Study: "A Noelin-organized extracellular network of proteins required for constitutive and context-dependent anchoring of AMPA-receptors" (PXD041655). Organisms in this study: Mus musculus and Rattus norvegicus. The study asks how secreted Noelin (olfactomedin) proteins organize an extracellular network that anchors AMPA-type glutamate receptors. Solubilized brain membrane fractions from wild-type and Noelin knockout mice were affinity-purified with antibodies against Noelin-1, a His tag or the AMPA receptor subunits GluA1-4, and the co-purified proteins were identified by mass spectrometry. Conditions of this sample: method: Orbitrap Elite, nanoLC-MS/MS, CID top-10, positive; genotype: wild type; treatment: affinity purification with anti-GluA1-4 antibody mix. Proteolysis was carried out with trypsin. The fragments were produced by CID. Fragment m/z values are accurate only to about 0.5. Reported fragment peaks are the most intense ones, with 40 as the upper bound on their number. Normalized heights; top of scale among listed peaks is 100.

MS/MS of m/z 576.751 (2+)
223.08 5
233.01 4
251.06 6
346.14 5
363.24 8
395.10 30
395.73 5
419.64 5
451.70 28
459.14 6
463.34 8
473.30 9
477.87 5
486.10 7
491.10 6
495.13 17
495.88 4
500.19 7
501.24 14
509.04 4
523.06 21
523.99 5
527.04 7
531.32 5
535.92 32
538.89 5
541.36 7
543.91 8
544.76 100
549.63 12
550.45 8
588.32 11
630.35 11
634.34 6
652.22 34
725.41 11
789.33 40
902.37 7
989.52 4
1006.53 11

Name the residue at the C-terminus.
K, that is, lysine.

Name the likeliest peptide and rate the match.
YSLHENM[+15.9949]DK
Confidence in the match: 99%
Alternative assignments: none

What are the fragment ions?
523.06,y_4
652.22,y_5
789.33,y_6
395.10,y_6++
902.37,y_7
451.70,y_7++
251.06,b_2
501.24,b_4
630.35,b_5
1006.53,b_8
634.34,y_5-H2O
233.01,b_2-H2O
346.14,b_3-H2O
223.08,a_2
473.30,a_4
523.99,y_4 M+1

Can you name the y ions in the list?
y4, y5, y6 and y7.